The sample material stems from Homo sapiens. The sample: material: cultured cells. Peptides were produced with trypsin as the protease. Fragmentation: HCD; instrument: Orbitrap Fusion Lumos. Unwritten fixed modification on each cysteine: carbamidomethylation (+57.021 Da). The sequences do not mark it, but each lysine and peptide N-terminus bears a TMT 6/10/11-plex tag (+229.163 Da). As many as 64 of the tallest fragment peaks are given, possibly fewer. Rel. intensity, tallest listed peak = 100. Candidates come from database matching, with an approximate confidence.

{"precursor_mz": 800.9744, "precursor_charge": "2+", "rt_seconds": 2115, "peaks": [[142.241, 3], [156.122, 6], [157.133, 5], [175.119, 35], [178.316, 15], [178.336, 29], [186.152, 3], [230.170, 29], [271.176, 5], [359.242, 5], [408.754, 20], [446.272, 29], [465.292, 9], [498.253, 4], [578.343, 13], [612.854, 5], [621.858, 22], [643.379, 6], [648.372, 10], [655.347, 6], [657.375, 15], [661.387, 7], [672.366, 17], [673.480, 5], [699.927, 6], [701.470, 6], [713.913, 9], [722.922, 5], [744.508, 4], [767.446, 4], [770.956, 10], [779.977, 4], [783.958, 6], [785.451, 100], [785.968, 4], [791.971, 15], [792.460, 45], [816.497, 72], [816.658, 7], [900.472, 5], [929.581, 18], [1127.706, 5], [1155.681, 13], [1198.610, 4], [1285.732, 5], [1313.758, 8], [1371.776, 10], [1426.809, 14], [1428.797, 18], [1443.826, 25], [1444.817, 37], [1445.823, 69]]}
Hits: {"NKDLPESALR": "99%"}
Modifications: only the fixed ones
Chemical formula: C64[13C]8H123N17[15N]2O21
Cleavages seen: 7 of 9
Protein: Bifunctional purine biosynthesis protein ATIC (ATIC, P31939)
Position in protein: 407-416
Taxon: Homo sapiens
Order taken from the database: N1-K2, P5-E6
What each peak is: y1 = 175.119 | y3 = 359.242 | y4 = 446.272 | y6 = 672.366 | y7 = 785.451 | y8 = 900.472 | b2 = 701.470 | b3 = 816.497 | b4 = 929.581 | b6 = 1155.681 | b6++ = 578.343 | b7++ = 621.858 | b8++ = 657.375 | b9++ = 713.913 | y2-NH3 = 271.176 | y6-NH3 = 655.347 | y7-H2O = 767.446 | b7-H2O++ = 612.854 | b8-H2O++ = 648.372 | a2 = 673.480 | precursor-H2O++ = 791.971 | precursor-NH3++ = 792.460 | PESAL internal = 498.253 | intact tag = 230.170